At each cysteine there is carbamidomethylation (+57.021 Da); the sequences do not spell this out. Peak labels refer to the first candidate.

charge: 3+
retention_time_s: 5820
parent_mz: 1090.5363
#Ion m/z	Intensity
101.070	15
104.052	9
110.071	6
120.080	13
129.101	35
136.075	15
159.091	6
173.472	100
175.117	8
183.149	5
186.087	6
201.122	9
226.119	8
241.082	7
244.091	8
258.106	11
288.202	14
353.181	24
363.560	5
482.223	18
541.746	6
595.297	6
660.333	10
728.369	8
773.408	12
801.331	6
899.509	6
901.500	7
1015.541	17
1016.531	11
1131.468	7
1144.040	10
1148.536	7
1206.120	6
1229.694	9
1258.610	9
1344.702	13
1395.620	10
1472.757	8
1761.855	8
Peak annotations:
| m/z | ion |
|---|---|
| 175.12 | y1 +R |
| 288.20 | y2 +L |
| 660.33 | y5 +ENE |
| 773.41 | y6 +L |
| 901.50 | y7 +K |
| 1015.54 | y8 +N |
| 1229.69 | y10 +TI |
| 1344.70 | y11 +D |
| 1472.76 | y12 +Q |
| 1761.86 | y15 +SAM |
| 353.18 | b3 +(-17.03)-QLQ |
| 482.22 | b4 +E |
| 595.30 | b5 +L |
| 1395.62 | b12 |
| 728.37 | y12-NH3++ |
| 101.07 | Imm-Q |
| 104.05 | Imm-M |
Leading candidate: (-17.03)-QLQELEDKQNADISAMQDTINKLENELR
Confidence: secure, 99%
Modifications: cyclisation to pyroglutamate on the N-terminus | Monoisotopic mass: 3268.5881 Da | Explained intensity: 39% | Bonds covered: 14 of 27 | From protein: Neurofilament light polypeptide (NEFL, P07196) | Organism: Homo sapiens | Precursor neutral mass: 3268.587 Da | Order taken from the database: Q1-Q3, E6-D12, S14-M16, T19-I20, E24-E26

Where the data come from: Taxon: Homo sapiens. Phosphoproteome map of neuroanatomical regions of the human brain, comparing left and right hemispheres and regions. Tissue from each region and hemisphere was phospho-enriched and analysed by label-free LC-MS/MS. Enzymatic digestion was performed using trypsin. Peptides were fragmented with HCD and the spectra were recorded on Orbitrap Fusion.